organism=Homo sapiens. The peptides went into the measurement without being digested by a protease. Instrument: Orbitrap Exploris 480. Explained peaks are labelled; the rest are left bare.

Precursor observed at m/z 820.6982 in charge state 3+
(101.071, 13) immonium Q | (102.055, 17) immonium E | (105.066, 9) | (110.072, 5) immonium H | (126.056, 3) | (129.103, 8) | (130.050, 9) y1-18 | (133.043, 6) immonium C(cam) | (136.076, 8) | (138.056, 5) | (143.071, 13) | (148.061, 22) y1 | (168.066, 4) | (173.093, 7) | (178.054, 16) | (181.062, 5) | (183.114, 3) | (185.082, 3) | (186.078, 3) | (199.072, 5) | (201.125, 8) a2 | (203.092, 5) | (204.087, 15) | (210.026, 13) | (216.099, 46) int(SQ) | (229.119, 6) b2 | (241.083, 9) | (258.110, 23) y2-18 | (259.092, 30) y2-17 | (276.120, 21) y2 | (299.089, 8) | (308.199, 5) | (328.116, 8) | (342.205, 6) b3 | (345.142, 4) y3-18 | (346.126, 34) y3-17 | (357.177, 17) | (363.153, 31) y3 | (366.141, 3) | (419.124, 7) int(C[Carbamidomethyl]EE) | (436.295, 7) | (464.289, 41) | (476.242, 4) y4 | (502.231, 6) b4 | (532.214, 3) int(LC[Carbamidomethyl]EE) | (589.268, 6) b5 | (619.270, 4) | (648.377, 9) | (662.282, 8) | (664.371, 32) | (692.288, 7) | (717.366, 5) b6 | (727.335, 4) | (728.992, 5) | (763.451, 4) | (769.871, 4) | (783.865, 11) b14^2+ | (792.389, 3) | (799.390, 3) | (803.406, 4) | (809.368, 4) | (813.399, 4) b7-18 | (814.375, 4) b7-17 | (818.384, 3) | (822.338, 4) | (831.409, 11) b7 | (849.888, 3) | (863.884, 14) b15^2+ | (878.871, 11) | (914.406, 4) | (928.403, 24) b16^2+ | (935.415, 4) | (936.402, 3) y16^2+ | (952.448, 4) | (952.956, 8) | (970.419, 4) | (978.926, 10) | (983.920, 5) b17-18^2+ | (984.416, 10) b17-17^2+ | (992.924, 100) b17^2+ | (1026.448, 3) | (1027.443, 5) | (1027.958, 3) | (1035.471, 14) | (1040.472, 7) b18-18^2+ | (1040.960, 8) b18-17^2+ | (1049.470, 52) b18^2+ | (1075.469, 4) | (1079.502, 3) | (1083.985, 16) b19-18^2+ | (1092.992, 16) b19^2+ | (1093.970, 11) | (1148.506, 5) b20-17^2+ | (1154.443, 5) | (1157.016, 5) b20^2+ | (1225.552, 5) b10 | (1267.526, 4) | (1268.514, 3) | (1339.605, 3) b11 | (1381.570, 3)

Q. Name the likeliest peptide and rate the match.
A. LDIC[Carbamidomethyl]SKNPC[Carbamidomethyl]HNGGLC[Carbamidomethyl]EEISQE (very high, 99%)

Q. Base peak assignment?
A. The peak at m/z 992.924 comes from b17^2+, that is, the first 17 residues (LDICSKNPCHNGGLCEE), charge 2+.

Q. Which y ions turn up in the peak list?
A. y1, y2, y3, y4 and y16.